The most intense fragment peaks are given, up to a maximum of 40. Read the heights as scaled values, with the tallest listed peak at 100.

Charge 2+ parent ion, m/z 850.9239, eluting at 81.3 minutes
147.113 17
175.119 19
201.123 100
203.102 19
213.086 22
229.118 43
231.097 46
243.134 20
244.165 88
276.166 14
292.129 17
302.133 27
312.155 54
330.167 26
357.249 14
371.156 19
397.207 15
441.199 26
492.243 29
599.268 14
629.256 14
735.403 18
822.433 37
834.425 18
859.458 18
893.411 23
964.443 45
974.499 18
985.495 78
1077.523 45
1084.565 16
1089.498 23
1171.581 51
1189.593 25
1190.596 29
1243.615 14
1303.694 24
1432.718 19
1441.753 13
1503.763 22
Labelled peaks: 147.11 y1 +K, 244.17 y2 +P, 357.25 y3 +L, 735.40 y6 +SYQ, 822.43 y7 +S, 985.50 y8 +Y, 1084.57 y9 +V, 229.12 b2 +DI, 330.17 b3 +T, 312.16 b3-H2O, 441.20 b4-H2O, 599.27 b6-H2O, 201.12 a2, 203.10 int. TE-CO, 213.09 int. TE-H2O, 231.10 int. TE, 292.13 int. YQ, 302.13 int. TEA, 492.24 int. SYQL
Peptide candidates: {"DITEASVYSSYQLPK": 0.99}
Modified residues: none
Elemental formula: C76H117N17O27
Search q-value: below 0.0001
From protein: 40S ribosomal protein S26 (g.13487, A0A1B6GR17)
Residues: 42-56
Precursor neutral mass: 1699.833 Da

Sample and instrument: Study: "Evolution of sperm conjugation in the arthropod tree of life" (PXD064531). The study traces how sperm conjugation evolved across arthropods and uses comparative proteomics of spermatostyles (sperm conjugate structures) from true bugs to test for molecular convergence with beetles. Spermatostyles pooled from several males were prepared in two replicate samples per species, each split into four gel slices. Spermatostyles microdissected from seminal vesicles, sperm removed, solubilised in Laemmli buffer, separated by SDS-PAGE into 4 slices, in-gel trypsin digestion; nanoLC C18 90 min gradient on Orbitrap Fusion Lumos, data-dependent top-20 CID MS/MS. Sample conditions: organism: Cuerna striata; material: spermatostyles (pooled from several males); extract: SDS-PAGE gel slice, in-gel tryptic digest; fraction: gel slice 4. The protease here was trypsin. Mass spectrometer used: Orbitrap Fusion Lumos.